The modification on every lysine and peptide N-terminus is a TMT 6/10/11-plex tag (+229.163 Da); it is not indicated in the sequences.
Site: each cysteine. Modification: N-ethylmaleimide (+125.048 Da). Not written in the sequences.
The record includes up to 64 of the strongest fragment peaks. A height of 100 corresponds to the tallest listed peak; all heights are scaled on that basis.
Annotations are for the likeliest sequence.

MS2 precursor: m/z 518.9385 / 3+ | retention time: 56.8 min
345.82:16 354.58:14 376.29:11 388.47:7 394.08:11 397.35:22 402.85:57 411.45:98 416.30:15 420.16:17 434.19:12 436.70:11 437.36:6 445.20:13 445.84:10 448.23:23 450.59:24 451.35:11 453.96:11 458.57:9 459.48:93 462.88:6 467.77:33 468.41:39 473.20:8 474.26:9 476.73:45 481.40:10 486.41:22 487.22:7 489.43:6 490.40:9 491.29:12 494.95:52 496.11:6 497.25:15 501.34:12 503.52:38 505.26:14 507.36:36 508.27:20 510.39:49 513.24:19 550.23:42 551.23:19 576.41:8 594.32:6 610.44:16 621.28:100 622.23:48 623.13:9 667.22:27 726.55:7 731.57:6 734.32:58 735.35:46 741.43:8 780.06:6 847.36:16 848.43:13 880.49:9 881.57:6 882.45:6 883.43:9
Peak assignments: y3 +FCR at 550.23, y4 +A at 621.28, y5 +L at 734.32, y6 +L at 847.36, y7^2+ +N at 481.40, b2 +NY at 507.36, b3 +S at 594.32, b5^2+ +NL at 411.45, b6^2+ +L at 467.77, b7^2+ +A at 503.52, prec-18^3+ at 513.24, y3 13C at 551.23, y4 13C at 622.23
Best match: NYSNLLAFCR
Reliability: 0.99
Mods: only the fixed ones | Chemical formula: C67[13C]4H108N17[15N]O19S | Theoretical neutral mass: 1553.7863 Da | Precursor error: +4.7 ppm | Explained intensity: 37% | Backbone bonds with an ion: 6 of 9 | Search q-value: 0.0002 | Protein match: Metaxin-2 (Mtx2, O88441) | Protein positions: 238-247 | Species: Mus musculus | Stretches of unproven order: N1-Y2, F8-R10

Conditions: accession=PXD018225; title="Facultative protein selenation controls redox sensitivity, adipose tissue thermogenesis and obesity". The analysed material came from Mus musculus. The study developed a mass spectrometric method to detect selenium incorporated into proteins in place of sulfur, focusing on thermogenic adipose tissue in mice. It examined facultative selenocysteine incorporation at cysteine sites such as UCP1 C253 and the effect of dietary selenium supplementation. The proteins were cleaved with trypsin. Spectra were acquired by CID fragmentation; the instrument was LTQ Orbitrap Velos. MS2 resolution: low (0.5 m/z tolerance).